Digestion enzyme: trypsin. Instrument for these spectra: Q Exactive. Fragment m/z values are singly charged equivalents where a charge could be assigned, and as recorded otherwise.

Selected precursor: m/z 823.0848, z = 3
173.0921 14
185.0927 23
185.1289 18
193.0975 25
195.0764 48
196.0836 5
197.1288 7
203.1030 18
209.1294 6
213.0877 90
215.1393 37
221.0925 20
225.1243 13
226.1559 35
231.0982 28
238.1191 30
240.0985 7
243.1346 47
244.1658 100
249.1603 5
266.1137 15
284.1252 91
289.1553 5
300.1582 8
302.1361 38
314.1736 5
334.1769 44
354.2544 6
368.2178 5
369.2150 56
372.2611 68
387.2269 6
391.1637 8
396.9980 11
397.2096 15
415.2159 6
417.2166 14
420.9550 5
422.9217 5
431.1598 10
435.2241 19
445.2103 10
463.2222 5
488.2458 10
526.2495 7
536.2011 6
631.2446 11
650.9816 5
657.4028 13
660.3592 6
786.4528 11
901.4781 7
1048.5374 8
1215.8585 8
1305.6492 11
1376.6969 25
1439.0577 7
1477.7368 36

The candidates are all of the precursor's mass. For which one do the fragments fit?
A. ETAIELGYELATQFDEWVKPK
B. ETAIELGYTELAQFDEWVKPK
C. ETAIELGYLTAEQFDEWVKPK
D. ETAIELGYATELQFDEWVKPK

Answer: C
b and y ions matched to peaks: 9 for A, 9 for B, 12 for C and 9 for D.

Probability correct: 0.99
Marked peaks: 244.1658 -> y2; 372.2611 -> y3; 657.4028 -> y5; 786.4528 -> y6; 901.4781 -> y7; 1048.5374 -> y8; 1305.6492 -> y10; 1376.6969 -> y11; 1477.7368 -> y12; 231.0982 -> b2; 302.1361 -> b3; 415.2159 -> b4; 226.1559 -> y2-H2O; 213.0877 -> b2-H2O; 284.1252 -> b3-H2O; 397.2096 -> b4-H2O; 526.2495 -> b5-H2O; 203.1030 -> a2; 387.2269 -> a4; 173.0921 -> TA internal; 185.1289 -> AI internal; 193.0975 -> GY-CO internal; 197.1288 -> LT-H2O internal; 215.1393 -> LT internal; 221.0925 -> GY internal; 225.1243 -> IE-H2O internal; 243.1346 -> IE internal; 300.1582 -> ELG internal; 314.1736 -> AIE internal; 334.1769 -> LGY internal; 391.1637 -> QFD internal; 431.1598 -> DEW internal; 435.2241 -> GYLT internal; 463.2222 -> ELGY internal